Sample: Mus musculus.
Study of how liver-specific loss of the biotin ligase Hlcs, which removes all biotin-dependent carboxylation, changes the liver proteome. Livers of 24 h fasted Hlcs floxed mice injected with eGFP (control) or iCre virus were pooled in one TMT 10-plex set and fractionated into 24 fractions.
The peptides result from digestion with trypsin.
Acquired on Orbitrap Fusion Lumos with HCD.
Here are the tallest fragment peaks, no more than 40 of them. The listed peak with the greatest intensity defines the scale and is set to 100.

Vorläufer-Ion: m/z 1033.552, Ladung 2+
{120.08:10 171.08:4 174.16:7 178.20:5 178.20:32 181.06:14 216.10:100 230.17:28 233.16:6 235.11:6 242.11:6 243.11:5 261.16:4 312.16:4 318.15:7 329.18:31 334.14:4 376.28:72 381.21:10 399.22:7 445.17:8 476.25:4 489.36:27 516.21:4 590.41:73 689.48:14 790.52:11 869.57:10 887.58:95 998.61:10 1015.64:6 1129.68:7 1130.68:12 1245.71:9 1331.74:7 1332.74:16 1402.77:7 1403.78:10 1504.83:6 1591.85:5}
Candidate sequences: {"SQIFSTASDNQPTVTIK(+229.16)": "99%"}
Modifications: a TMT 6/10/11-plex tag on K17
Monoisotopic mass: 2065.0894 Da
Explained intensity: 80%
Bonds covered: 13 of 16
Protein match: Endoplasmic reticulum chaperone BiP (Hspa5, P20029)
Protein positions: 449-465
Protein's organism: Mus musculus
Precursor neutral mass: 2065.089 Da
Order not shown by the fragments: S1-Q2, S5-T6, S8-D9
Fragment assignments: 120.08 -> immonium F | 216.10 -> b2 | 230.17 -> cleaved tag | 233.16 -> internal-IF-CO | 235.11 -> internal-FS | 243.11 -> internal-NQ | 261.16 -> internal-IF | 312.16 -> b3-NH3 | 329.18 -> b3 | 376.28 -> y1 | 399.22 -> internal-PTVT | 445.17 -> internal-SDNQ | 476.25 -> b4 | 489.36 -> y2 | 590.41 -> y3 | 689.48 -> y4 | 790.52 -> y5 | 869.57 -> y6-H2O | 887.58 -> y6 | 998.61 -> y7-NH3 | 1015.64 -> y7 | 1129.68 -> y8 | 1331.74 -> y10 | 1402.77 -> y11 | 1403.78 -> y11 13C